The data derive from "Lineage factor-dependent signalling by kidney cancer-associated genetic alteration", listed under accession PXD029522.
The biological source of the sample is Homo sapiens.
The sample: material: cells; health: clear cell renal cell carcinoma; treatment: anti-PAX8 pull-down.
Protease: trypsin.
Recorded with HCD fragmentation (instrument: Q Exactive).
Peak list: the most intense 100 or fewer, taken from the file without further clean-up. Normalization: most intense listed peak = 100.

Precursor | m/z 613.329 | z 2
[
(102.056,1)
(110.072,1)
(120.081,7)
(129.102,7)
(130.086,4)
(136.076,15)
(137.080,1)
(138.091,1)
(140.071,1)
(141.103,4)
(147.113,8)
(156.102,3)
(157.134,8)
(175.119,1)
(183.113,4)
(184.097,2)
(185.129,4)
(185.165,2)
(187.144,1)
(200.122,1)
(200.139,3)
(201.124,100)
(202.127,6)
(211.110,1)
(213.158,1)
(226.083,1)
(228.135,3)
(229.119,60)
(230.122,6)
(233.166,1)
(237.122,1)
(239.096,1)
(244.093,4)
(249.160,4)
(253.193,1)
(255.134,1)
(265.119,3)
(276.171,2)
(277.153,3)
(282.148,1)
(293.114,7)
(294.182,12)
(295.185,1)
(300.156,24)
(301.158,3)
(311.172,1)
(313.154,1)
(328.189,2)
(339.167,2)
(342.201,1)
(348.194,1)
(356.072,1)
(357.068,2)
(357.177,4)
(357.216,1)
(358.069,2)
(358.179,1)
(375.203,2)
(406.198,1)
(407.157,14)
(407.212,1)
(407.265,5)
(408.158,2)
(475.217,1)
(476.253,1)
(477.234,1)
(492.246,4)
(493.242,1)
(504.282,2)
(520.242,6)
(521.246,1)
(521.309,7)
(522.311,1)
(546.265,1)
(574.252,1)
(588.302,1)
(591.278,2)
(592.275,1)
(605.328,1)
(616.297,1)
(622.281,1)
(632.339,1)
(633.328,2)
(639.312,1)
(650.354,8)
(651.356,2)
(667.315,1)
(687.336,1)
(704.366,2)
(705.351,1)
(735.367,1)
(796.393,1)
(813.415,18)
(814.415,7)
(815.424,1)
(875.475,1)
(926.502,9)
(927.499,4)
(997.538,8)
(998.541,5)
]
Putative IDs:
1. DLALYENLFK [99%]
Mods: none; Molecular formula: C58H88N12O17; Theoretical neutral mass: 1224.6390 Da; Matched intensity: 88%; Backbone bonds with an ion: 8 of 9; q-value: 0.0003; Protein's organism: Homo sapiens; Neutral mass: 1224.643 Da; Residues whose order the peaks leave open: D1-L2
Peak assignments:
immonium E	102.056
immonium F	120.081
y1-18	129.102
y1-17	130.086
immonium Y	136.076
immonium Y iso1	137.080
y1	147.113
internal-LA-28	157.134
internal-LA	185.129
internal-NL-28	200.139
a2	201.124
a2 iso1	202.127
b2-18	211.110
internal-EN-18	226.083
internal-NL	228.135
b2	229.119
b2 iso1	230.122
internal-EN	244.093
internal-YE-28	265.119
y2-18	276.171
y2-17	277.153
b3-18	282.148
internal-YE	293.114
y2	294.182
y2 iso1	295.185
b3	300.156
b3 iso1	301.158
internal-ENL-18	339.167
internal-ALY	348.194
internal-ENL	357.177
internal-ENL iso1	358.179
internal-NLF	375.203
internal-LYE	406.198
internal-YEN	407.157
y6(2+)	407.212
y3	407.265
internal-YEN iso1	408.158
internal-ALYE	477.234
y4-17	504.282
internal-LYEN	520.242
internal-LYEN iso1	521.246
y4	521.309
y4 iso1	522.311
y5-18	632.339
y5-17	633.328
y5	650.354
y5 iso1	651.356
b6-18	687.336
b6	705.351
y6-17	796.393
y6	813.415
y6 iso1	814.415
y6 iso2	815.424
y7	926.502
y7 iso1	927.499
y8	997.538
y8 iso1	998.541